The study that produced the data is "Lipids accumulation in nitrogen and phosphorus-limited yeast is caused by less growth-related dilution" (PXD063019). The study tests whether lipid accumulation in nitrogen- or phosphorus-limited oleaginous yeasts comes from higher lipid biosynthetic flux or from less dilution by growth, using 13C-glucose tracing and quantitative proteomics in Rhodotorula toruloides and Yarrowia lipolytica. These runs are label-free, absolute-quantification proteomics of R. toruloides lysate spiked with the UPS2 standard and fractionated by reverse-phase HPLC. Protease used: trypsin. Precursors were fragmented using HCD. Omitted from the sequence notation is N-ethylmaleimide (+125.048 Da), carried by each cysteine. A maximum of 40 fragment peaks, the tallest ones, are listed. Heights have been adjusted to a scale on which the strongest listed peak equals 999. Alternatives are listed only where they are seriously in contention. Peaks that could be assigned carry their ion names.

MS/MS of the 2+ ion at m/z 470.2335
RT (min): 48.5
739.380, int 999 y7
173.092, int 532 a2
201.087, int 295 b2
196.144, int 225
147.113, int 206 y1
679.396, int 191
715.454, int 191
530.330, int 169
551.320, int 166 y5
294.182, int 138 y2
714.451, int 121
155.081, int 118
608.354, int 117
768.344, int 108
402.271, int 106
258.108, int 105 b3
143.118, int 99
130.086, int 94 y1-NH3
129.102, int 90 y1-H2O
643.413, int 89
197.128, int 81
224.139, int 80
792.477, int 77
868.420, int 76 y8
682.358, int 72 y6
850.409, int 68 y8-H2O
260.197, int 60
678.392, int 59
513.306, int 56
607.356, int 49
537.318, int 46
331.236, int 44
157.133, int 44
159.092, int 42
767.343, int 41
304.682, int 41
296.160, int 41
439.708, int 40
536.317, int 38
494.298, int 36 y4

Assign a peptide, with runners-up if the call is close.
AEGMGSLFK
How sure: 0.99

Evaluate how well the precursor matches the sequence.
m/z (calc) = 470.2339; error = -0.8 ppm.

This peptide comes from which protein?
ADP/ATP translocase (Rt10032_c19g6129, A0A511KP11, Rhodotorula toruloides), residues 268 to 276; the same sequence is also encoded elsewhere (other genes: 2).